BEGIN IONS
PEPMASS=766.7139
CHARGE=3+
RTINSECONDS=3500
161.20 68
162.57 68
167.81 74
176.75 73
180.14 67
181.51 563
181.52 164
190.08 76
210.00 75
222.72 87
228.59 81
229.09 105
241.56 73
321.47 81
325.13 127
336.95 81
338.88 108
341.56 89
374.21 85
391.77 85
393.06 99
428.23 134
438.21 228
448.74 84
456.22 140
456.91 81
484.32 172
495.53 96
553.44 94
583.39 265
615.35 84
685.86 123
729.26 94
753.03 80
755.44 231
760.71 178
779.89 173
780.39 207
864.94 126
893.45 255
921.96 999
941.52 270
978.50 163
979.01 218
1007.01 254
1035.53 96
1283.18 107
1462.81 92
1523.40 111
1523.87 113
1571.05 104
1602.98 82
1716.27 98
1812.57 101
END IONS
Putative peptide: GGGGGGLGGGLGMGEDKWGDVPLVR - 99%
Modifications: none; Precursor mass error: -1.0 ppm; Bonds covered: 12 of 24; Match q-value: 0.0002; Species: Chlamydomonas reinhardtii; Order taken from the database: G10-L11, G12-M13, G14-K17, G19-D20, P22-R25
Peak identities:
b(4): 229.09
b(6)-H2O: 325.13
a(7): 428.23
b(7)-H2O: 438.21
b(7): 456.22
y(4): 484.32
y(5): 583.39
y(12)^2: 685.86
y(7): 755.44
prec-H2O^3: 760.71
y(14)^2: 779.89
y(14)^2 13C: 780.39
y(16)^2: 864.94
y(17)^2: 893.45
y(18)^2: 921.96
y(8): 941.52
y(19)^2: 978.50
y(19)^2 13C: 979.01
y(20)^2: 1007.01
y(21)^2: 1035.53

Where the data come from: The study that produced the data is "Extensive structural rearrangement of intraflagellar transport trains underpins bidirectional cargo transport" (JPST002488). This sample is of Chlamydomonas reinhardtii origin. Sample details: strain: CC-4422 (dhc1b-3, mt+); genotype: dhc1b-3 temperature-sensitive dynein-2 heavy chain mutant; material: cilia; treatment: 34 °C for 10 hours, in situ DSSO cross-linking; medium: Tris-acetate-phosphate (TAP); extract: DSSO cross-linked peptides, size exclusion chromatography fraction; fraction: SEC C4. Digestion: trypsin. Which instrument? Orbitrap Eclipse.